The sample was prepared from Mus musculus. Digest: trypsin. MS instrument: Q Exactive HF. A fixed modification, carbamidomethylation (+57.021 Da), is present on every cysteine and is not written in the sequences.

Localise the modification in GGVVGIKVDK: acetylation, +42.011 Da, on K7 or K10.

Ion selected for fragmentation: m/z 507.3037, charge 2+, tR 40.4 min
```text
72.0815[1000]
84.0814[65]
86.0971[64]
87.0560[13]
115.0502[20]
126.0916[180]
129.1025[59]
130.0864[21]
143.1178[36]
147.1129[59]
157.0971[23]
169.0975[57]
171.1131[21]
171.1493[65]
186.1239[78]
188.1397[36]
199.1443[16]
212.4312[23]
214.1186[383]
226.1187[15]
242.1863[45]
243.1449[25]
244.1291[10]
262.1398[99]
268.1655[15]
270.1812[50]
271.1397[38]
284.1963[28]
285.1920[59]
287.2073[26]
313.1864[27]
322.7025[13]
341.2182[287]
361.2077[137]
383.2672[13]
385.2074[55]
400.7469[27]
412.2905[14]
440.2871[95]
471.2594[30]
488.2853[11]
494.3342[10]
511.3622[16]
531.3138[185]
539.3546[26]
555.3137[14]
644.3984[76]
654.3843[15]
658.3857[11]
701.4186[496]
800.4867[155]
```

The modification resides on K7; written in full, GGVVGIK(ac)VDK. What is seen for y1 at 147.1129, y2 at 262.1398 and y3 at 361.2077 fits K7 and does not fit K10.

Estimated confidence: 0.99
Fragment annotation:
- 147.1129: y1 +K
- 262.1398: y2 +D
- 361.2077: y3 +V
- 531.3138: y4 +K(ac)
- 644.3984: y5 +I
- 322.7025: y5²⁺
- 701.4186: y6 +G
- 800.4867: y7 +V
- 400.7469: y7²⁺
- 115.0502: b2 +GG
- 214.1186: b3 +V
- 313.1864: b4 +V
- 129.1025: y1-H2O
- 130.0864: y1-NH3
- 244.1291: y2-H2O
- 87.0560: a2
- 186.1239: a3
- 285.1920: a4
- 157.0971: internal GV
- 171.1131: internal GI
- 171.1493: internal VV-CO
- 199.1443: internal VV
- 242.1863: internal K(ac)V-CO
- 270.1812: internal K(ac)V
- 284.1963: internal IK(ac)
- 341.2182: internal GIK(ac)
- 383.2672: internal IK(ac)V
- 385.2074: internal K(ac)VD
- 440.2871: internal VGIK(ac)
- 72.0815: Imm-V
- 84.0814: Imm-K-NH3
- 86.0971: Imm-L/I
- 126.0916: Imm-K(ac)-NH3
- 143.1178: Imm-K(ac)